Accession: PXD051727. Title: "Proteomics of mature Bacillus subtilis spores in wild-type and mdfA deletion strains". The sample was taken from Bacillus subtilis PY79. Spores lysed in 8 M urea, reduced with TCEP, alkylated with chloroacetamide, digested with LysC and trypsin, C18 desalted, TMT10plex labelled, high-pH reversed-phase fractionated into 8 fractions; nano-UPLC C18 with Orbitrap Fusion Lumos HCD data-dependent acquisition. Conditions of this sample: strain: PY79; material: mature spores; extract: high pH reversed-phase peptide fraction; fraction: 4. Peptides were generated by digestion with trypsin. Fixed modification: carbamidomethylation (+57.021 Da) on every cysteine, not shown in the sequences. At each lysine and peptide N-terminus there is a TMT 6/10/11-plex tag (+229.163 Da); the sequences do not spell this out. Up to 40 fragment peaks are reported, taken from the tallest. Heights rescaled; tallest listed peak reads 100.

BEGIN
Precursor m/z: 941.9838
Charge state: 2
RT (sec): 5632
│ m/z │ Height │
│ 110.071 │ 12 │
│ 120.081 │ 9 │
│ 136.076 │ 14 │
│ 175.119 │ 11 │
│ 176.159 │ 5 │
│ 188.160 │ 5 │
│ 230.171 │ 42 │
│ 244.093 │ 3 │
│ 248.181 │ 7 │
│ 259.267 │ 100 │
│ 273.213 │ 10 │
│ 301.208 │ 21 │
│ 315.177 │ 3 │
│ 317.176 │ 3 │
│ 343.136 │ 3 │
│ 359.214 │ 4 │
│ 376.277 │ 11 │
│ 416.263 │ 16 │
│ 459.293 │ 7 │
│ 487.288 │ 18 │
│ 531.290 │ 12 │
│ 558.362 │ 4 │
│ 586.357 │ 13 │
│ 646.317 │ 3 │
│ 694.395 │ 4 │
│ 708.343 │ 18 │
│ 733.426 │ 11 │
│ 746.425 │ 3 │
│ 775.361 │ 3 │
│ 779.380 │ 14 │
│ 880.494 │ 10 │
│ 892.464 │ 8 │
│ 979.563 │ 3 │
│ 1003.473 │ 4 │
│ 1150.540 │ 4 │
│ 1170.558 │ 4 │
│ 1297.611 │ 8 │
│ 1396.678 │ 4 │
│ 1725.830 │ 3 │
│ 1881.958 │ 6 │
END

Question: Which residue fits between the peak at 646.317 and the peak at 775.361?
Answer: A residue mass of 129.043, that of glutamate (E), matches the observed gap of 129.044.

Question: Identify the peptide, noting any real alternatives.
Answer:
#1 AWVFFVEEDDQIR [99%]

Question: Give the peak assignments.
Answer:
ion	m/z
imm. F	120.08
y1+	175.12
tag ion	230.17
a1+	273.21
b1+	301.21
y3+	416.26
a2+	459.29
b2+	487.29
y4+	531.29
a3+	558.36
b3+	586.36
y5+	646.32
b4+	733.43
y6+	775.36
b5+	880.49
b6+	979.56
y8+	1003.47
y9+	1150.54
y10+	1297.61
y11+	1396.68
Probable co-eluting peptide: EYADALYDSLGHSVLICDRDVYIAVSGSSK, charge 4, m/z 941.23; its peaks: y1+ 376.28, y5+ 694.40, b4+ 708.34, b5+ 779.38, b6+ 892.46, b8+ 1170.56